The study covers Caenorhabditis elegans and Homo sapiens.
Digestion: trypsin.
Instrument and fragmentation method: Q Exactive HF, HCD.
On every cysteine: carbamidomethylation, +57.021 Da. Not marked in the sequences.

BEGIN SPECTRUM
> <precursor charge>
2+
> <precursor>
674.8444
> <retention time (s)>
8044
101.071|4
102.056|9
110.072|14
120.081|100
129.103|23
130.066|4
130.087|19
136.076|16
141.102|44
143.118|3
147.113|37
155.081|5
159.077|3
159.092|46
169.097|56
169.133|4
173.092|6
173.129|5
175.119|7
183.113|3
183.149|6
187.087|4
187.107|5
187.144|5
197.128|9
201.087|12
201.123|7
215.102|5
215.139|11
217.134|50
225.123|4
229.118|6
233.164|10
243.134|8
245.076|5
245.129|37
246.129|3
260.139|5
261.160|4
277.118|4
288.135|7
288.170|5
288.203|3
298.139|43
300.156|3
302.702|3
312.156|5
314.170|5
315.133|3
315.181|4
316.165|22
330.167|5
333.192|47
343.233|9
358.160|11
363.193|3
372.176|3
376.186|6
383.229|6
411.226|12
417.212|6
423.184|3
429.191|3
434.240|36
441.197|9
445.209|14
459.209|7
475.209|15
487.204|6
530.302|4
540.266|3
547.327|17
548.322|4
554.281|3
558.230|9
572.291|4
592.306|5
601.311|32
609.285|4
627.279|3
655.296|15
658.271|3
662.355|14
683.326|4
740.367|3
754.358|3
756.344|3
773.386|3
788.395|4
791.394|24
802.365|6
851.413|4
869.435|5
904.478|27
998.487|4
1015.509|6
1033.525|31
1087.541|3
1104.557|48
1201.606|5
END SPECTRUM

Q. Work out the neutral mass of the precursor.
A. Evaluating 2 × (m/z − 1.00728) gives 1347.674 Da.

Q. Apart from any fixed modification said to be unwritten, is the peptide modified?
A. None to report.

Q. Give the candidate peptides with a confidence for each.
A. FPAEIEDITWK
Match confidence: firm, 99%

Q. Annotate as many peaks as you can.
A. 102.056 is immonium E, 120.081 is immonium F, 129.103 is y(1)-H2O, 130.087 is y(1)-NH3, 141.102 is internal PA-CO, 147.113 is y(1), 159.092 is immonium W, 169.097 is internal PA, 173.092 is internal AE-CO, 187.144 is internal IT-CO, 197.128 is internal IT-H2O, 201.087 is internal AE, 201.123 is internal DI-CO, 215.139 is internal IT, 217.134 is a(2), 225.123 is internal EI-H2O, 229.118 is internal DI, 243.134 is internal EI, 245.076 is internal ED, 245.129 is b(2), 260.139 is internal TW-CO, 288.135 is internal TW, 288.170 is a(3), 298.139 is internal PAE, 312.156 is internal DIT-H2O, 314.170 is internal AEI, 315.181 is y(2)-H2O, 316.165 is b(3), 330.167 is internal DIT, 333.192 is y(2), 358.160 is internal IED, 372.176 is internal EIE, 411.226 is internal PAEI, 417.212 is y(3)-NH3, 434.240 is y(3), 445.209 is b(4), 459.209 is internal EDIT, 487.204 is internal EIED, 530.302 is y(4)-NH3, 540.266 is internal PAEIE, 547.327 is y(4), 592.306 is y(10)-H2O^2+, 601.311 is y(10)^2+, 655.296 is internal PAEIED, 662.355 is y(5), 773.386 is y(6)-H2O, 791.394 is y(6), 802.365 is b(7), 904.478 is y(7), 998.487 is b(9)-H2O, 1015.509 is y(8)-H2O, 1033.525 is y(8), 1087.541 is y(9)-NH3, 1104.557 is y(9), 1201.606 is y(10)

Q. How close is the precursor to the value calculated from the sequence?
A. The m/z should be 674.8428 in theory, so the error is +2.4 ppm.

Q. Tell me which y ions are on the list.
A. y1, y2, y3, y4, y5, y6, y7, y8, y9 and y10.

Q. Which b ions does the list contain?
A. b2, b3, b4 and b7.